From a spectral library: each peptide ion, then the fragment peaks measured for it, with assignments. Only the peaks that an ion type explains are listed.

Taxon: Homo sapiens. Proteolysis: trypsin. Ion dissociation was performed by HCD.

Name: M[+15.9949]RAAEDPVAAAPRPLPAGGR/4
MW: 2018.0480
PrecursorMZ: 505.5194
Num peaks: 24
102.055 120 Imm-E
115.087 131 int AA-CO
143.081 105 int AA
158.092 79 y1-NH3
169.097 69 int AP
175.119 310 y1
345.648 95 b6 2+
394.173 70 b7 2+
452.262 73 y9-NH3 2+
457.252 105 y5
460.774 110 y9 2+
496.296 111 y10 2+
511.262 72 b5-CH4SO
531.812 310 y11 2+
567.330 999 y12 2+
575.259 124 b5
616.865 197 y13 2+
626.288 329 b6-CH4SO
665.392 92 y14 2+
667.389 253 y7
672.276 74 b6-H2O
690.286 653 b6
787.337 77 b7
903.518 109 y9-NH3
Match confidence: 0.99

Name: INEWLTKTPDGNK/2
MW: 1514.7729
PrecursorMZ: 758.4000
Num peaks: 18
129.102 999 y1-H2O
130.086 211 y1-NH3
147.113 255 y1
159.091 302 Imm-W
211.107 135 b2-NH3
226.081 111 int NE-H2O
228.134 506 b2
244.093 287 int NE
318.177 260 y3
357.177 458 b3
430.171 175 int NEW
512.246 169 y5-H2O
513.235 160 y5-NH3
530.257 620 y5
543.261 121 b4
631.300 274 y6
860.446 378 y8
973.536 225 y9
Match confidence: 0.90

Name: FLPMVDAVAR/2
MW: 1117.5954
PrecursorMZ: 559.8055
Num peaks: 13
120.081 950 Imm-F
158.093 42 y1-NH3
175.119 224 y1
229.130 87 y2-NH3
233.165 999 a2
261.160 127 b2
286.141 67 int VDA
328.168 127 int PMV
345.226 89 y3
346.146 48 int MVD
416.261 709 y4
429.728 537 y8 2+
443.195 127 int PMVD
Match confidence: 0.99

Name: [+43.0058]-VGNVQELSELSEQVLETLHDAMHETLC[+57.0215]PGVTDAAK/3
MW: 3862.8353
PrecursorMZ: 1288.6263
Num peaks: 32
143.081 290 b1
172.071 184 int GN
228.133 162 int VQ
258.107 254 int QE
271.139 487 int GNV
289.186 185 y3
314.144 719 b3
357.175 148 int VQE
371.190 143 y8-NH3 2+
385.217 173 a4
404.212 129 y4
413.212 652 b4
470.222 133 int PGVTD
505.259 338 y5
653.286 160 b6-NH3
670.312 302 b6
758.400 999 y8
918.430 317 y9
1132.563 170 y11
1261.600 158 y12
1376.644 222 y25 2+
1377.143 418 y25 2+ isotope
1398.659 173 y13
1433.178 158 y26 2+
1541.222 180 y28 2+
1541.722 498 y28 2+ isotope
1597.763 122 y29 2+
1600.739 144 y15
1653.778 113 y30-NH3 2+
1715.762 115 y16
1852.817 114 y17
1853.822 163 y17 isotope
Match confidence: 0.99

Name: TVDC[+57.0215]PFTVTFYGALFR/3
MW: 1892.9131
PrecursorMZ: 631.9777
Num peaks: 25
120.081 999 Imm-F
136.076 574 Imm-Y
158.092 72 y1-NH3
173.128 695 a2
175.119 244 y1
183.113 69 b2-H2O
201.123 266 b2
217.134 118 int PF-CO
221.093 67 int YG
221.128 175 int FT-CO
242.150 65 int GAL
245.129 78 int PF
249.123 71 int FT
276.065 75 int DC[+57.0215]
292.130 77 int YGA
305.160 117 y2-NH3
322.187 85 y2
328.165 203 int PFT-H2O
346.176 90 int PFT
506.308 111 y4
528.282 91 y9-H2O 2+
563.330 632 y5
726.392 527 y6
873.460 290 y7
974.510 241 y8
Match confidence: 0.99